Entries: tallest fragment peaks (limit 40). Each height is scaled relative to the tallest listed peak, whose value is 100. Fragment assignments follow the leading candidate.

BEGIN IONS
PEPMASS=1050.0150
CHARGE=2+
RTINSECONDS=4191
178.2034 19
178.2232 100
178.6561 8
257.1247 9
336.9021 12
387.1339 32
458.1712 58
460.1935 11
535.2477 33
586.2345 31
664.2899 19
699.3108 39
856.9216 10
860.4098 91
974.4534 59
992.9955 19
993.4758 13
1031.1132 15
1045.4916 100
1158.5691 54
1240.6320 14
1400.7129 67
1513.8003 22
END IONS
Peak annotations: 257.12 (GAQ internal), 387.13 (b4), 458.17 (b5), 535.25 (y5), 586.23 (b6), 664.29 (y6), 699.31 (b7), 860.41 (y8), 974.45 (y9), 1045.49 (y10), 1158.57 (y11), 1400.71 (y12), 1513.80 (y13)
Rank 1: (-17.03)-QMSGAQIK(+114.04)IANPVEGSTDR
Est. probability: 99%
Modified residues: cyclisation to pyroglutamate on the N-terminus and a diglycine remnant of ubiquitin on K8 | Matched intensity: 74% | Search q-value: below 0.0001 | Observed mass: 2098.015 Da | Stretches of unproven order: Q1-G4, P12-V13, G15-R19

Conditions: Sampled organism(s): Homo sapiens. The sample was digested using trypsin. MS2 spectra: HCD, acquired on Orbitrap Fusion Lumos.